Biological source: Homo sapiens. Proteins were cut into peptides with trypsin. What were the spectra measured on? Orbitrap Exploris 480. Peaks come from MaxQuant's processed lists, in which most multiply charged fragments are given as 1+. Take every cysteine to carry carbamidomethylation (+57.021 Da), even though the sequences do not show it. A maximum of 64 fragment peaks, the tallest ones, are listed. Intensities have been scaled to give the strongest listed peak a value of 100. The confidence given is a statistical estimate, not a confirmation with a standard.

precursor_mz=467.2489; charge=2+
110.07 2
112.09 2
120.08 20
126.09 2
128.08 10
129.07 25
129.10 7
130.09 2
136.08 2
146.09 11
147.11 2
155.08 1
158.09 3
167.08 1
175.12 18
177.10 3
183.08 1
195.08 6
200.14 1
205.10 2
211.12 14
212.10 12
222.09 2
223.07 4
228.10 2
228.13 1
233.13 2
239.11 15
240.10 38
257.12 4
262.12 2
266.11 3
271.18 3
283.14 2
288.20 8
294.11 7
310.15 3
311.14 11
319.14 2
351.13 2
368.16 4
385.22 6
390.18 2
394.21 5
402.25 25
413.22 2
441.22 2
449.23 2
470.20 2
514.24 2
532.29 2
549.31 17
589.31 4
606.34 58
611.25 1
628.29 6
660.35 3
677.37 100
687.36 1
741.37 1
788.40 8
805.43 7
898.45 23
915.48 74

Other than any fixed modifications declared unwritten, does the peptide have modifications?
None.

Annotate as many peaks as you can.
| m/z | ion |
|---|---|
| 677.37 | y6 |
| 606.34 | y5 |
| 240.10 | b2-NH3 |
| 129.07 | internal AG |
| 402.25 | y3 |
| 120.08 | imm F |
| 175.12 | y1 |
| 549.31 | y4 |
| 239.11 | b2-H2O |
| 311.14 | b3-NH3 |
| 788.40 | y7-NH3 |
| 288.20 | y2 |
| 805.43 | y7 |
| 385.22 | y3-NH3 |
| 628.29 | b6-H2O |
| 257.12 | b2 |
| 368.16 | b4-NH3 |
| 589.31 | y5-NH3 |
| 310.15 | b3-H2O |
| 177.10 | internal GF-CO |
| 660.35 | y6-NH3 |
| 271.18 | y2-NH3 |
| 158.09 | y1-NH3 |
| 319.14 | internal GFN |
| 262.12 | internal FN |
| 112.09 | imm R-NH3 |
| 514.24 | b5-H2O |
| 390.18 | internal AGFN |
| 532.29 | y4-NH3 |
| 205.10 | internal GF |
| 200.14 | internal NL-CO |
| 228.13 | internal NL |
| 741.37 | b7-H2O |

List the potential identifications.
QQAGFNLR [very high, 99%]

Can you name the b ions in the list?
b2.

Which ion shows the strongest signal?
m/z 677.37 is identified as y6, representing the last 6 residues (AGFNLR), charge 1+.